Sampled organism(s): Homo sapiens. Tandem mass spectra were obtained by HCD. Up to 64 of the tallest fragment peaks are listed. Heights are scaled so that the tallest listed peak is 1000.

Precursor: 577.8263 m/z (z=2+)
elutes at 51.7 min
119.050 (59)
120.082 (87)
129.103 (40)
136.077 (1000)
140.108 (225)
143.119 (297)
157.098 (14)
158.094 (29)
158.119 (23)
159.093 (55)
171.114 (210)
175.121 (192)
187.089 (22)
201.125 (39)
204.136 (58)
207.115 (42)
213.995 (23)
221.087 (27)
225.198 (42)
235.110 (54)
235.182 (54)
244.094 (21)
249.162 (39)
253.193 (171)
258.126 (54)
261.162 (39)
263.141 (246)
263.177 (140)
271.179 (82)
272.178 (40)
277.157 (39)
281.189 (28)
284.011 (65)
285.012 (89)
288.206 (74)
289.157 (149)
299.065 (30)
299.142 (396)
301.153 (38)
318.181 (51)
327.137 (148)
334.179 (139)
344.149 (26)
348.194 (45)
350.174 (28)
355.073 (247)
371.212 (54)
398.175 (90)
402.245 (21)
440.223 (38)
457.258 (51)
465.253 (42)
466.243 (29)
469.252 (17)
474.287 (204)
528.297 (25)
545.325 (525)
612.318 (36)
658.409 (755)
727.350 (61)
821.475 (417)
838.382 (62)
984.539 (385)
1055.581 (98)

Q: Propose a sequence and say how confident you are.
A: VAYYLAWIR, probability 0.99

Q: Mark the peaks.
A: 136.077 imm. Y, 658.409 y5, 545.325 y4, 821.475 y6, 299.142 YY-CO internal, 984.539 y7, 143.119 a2, 171.114 b2, 474.287 y3, 175.121 y1, 327.137 YY internal, 334.179 b3, 1055.581 y8, 398.175 AYY internal, 271.179 y2-NH3, 288.206 y2, 159.093 imm. W, 235.110 AY internal, 258.126 AW internal, 371.212 LAW internal, 457.258 y3-NH3, 348.194 YLA internal, 207.115 AY-CO internal, 249.162 YL-CO internal, 277.157 YL internal, 440.223 YYL internal, 158.094 y1-NH3, 528.297 y8(2+)